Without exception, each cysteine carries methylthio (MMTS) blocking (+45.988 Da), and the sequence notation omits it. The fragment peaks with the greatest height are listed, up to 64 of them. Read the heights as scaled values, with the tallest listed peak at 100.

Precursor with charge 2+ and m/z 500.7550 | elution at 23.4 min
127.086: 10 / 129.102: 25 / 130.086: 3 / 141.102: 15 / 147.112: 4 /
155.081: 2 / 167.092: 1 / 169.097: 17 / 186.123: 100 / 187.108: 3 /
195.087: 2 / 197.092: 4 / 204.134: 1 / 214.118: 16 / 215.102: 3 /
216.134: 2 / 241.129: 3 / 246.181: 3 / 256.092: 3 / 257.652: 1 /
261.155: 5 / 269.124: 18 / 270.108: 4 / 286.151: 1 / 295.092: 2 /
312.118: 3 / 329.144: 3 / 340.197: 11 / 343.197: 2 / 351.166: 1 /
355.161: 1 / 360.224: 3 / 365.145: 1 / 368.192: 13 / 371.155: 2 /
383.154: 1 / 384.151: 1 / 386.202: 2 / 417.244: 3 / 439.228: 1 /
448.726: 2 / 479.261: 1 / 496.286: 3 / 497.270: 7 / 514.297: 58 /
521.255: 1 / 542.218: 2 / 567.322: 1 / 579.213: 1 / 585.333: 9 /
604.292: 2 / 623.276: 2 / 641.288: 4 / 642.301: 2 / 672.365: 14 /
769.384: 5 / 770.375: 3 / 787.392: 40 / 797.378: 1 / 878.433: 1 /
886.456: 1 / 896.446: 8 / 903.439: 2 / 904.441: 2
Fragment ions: 147.112 (y1 +K); 246.181 (y2 +V); 360.224 (y3 +N); 417.244 (y4 +G); 514.297 (y5 +P); 257.652 (y5^2); 585.333 (y6 +A); 672.365 (y7 +S); 787.392 (y8 +D); 886.456 (y9 +V); 214.118 (b2 +NV); 329.144 (b3 +D); 641.288 (b7); 129.102 (y1-H2O); 130.086 (y1-NH3); 343.197 (y3-NH3); 497.270 (y5-NH3); 769.384 (y8-H2O); 197.092 (b2-NH3); 312.118 (b3-NH3); 623.276 (b7-H2O); 186.123 (a2); 127.086 (internal-PG-CO); 141.102 (internal-AP-CO); 155.081 (internal-PG); 169.097 (internal-AP); 187.108 (internal-VD-CO); 215.102 (internal-VD); 269.124 (internal-PGN); 368.192 (internal-PGNV); 371.155 (internal-DSAP)
What it could be: {"NVDSAPGNVK": "confident"}
Chemical formula: C41H69N13O16
Error: -3.1 ppm
Explained intensity: 83%
Bonds covered: 9 of 9
Neutral mass: 999.495 Da

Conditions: Sampled organism(s): Marchantia polymorpha. Digestion was done with trypsin. Precursors were fragmented using HCD; instrument: Orbitrap Exploris 480.